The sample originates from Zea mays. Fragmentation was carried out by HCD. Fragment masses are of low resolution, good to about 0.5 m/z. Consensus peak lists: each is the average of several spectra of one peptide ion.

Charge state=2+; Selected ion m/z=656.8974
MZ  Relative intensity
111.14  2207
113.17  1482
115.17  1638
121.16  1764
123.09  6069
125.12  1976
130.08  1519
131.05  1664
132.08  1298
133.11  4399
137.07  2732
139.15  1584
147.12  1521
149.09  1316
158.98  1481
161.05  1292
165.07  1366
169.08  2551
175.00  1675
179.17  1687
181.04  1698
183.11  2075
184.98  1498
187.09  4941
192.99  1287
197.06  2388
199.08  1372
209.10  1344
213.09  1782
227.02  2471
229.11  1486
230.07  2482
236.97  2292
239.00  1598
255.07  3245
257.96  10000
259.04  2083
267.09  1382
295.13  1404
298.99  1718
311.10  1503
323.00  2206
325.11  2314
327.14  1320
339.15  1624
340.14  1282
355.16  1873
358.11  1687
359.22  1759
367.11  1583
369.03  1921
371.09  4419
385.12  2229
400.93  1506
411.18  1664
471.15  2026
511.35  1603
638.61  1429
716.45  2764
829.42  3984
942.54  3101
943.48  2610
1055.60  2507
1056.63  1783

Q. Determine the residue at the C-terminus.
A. Lysine, symbol K.

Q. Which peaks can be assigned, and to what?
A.
147.12	y(1)
158.98	imm(W)
229.11	y(2)-NH3
230.07	a(2)
257.96	b(2)
359.22	y(3)
371.09	b(3)
716.45	y(6)
829.42	y(7)
942.54	y(8)
1055.60	y(9)
1056.63	y(9)+i

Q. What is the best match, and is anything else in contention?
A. AWLILVEELVK
Probability: 99%